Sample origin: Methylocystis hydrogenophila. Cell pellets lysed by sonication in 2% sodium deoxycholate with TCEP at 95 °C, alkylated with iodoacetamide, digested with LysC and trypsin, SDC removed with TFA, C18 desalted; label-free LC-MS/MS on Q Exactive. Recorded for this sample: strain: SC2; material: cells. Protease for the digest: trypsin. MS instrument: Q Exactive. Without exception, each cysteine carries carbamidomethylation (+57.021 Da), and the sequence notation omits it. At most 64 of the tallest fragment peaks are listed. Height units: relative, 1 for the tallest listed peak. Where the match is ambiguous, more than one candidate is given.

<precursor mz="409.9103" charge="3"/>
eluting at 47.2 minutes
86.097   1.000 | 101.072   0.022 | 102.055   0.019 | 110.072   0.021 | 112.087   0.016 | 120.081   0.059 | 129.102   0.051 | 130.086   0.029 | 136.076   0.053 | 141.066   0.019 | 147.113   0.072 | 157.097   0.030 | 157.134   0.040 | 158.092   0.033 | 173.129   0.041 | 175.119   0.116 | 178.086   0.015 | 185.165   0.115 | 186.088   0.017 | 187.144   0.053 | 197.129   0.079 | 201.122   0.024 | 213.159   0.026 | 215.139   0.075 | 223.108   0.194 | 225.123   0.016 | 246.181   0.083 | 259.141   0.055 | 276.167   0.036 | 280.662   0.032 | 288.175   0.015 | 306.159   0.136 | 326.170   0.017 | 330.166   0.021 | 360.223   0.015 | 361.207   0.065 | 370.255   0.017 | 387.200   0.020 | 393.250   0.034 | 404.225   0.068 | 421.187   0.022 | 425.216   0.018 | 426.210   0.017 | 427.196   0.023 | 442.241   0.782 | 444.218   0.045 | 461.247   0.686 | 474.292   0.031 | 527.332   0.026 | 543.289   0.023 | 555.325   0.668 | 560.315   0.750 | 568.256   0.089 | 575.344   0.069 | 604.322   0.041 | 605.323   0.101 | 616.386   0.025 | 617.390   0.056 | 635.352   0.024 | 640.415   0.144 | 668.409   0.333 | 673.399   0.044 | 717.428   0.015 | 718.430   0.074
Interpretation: RLGDIIVGQTR (confidence 75%); alternatively other (confidence 25%)
Observed mass: 1226.709 Da
Assignments:
m/z 175.119: y1 +R
m/z 276.167: y2 +T
m/z 404.225: y3 +Q
m/z 461.247: y4 +G
m/z 560.315: y5 +V
m/z 280.662: y5++
m/z 673.399: y6 +I
m/z 442.241: b4
m/z 555.325: b5 +I
m/z 668.409: b6 +I
m/z 158.092: y1-NH3
m/z 259.141: y2-NH3
m/z 387.200: y3-NH3
m/z 444.218: y4-NH3
m/z 543.289: y5-NH3
m/z 425.216: b4-NH3
m/z 527.332: a5
m/z 640.415: a6
m/z 129.102: internal VG-CO
m/z 157.097: internal VG
m/z 185.165: internal IV-CO
m/z 186.088: internal GQ
m/z 213.159: internal IV
m/z 86.097: L/I immonium
m/z 101.072: Q immonium
m/z 112.087: R-NH3 immonium